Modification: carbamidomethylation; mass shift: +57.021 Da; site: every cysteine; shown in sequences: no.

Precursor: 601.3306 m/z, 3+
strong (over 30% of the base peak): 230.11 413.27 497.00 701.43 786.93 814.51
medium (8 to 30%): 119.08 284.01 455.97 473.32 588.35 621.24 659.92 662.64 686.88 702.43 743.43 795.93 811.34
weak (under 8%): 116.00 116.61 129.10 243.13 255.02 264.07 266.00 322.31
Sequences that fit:
- TQSLGSNNSVILDGLKR (highly likely, 90%)
Chemical formula: C75H132N24O27; Mass error: +0.3 ppm; Backbone bonds with an ion: 7 of 16; Neutral mass: 1800.970 Da
Fragment annotation:
- b2, 230.11
- y4, 473.32
- y5, 588.35
- y13^2, 686.88
- y6, 701.43
- y14^2, 743.43
- y15^2, 786.93
- y7, 814.51

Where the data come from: Sample species: Homo sapiens. Proteins were proteolysed with trypsin. The fragmentation method was HCD.